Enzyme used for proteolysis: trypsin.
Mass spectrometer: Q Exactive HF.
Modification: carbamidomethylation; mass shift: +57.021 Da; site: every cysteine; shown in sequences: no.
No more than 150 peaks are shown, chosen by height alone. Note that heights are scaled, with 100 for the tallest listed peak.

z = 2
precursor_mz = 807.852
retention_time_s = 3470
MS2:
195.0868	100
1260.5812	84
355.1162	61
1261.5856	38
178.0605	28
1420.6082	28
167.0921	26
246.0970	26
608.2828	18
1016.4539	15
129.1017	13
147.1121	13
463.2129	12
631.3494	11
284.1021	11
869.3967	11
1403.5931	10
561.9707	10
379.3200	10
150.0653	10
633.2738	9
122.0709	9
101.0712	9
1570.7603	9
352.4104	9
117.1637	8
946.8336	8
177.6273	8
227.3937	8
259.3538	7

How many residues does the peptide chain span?
13 residues.

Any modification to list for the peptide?
No, nothing to report.

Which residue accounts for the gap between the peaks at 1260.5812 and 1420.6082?
The gap is 160.0270, which matches cysteine (C) with carbamidomethylation, residue mass 160.0306.

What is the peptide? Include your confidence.
GHCPFFNFGCMLK [0.99]

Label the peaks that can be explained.
y1-H2O (129.1017), y1 (147.1121), a2 (167.0921), b2 (195.0868), b3 (355.1162), y5 (608.2828), y7 (869.3967), y8 (1016.4539), y10 (1260.5812), y10 iso1 (1261.5856), y11-NH3 (1403.5931), y11 (1420.6082)

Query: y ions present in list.
y1, y5, y7, y8, y10 and y11.

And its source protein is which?
Uncharacterized protein LOC116290938 (LOC116290938, A0A6P8HMQ5, Actinia tenebrosa), residues 320 to 332 (shared; other genes: 1).

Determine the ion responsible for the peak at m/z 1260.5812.
m/z 1260.5812 represents y10, namely the last 10 residues (PFFNFGCMLK), charge 1+.

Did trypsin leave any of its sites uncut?
It has none.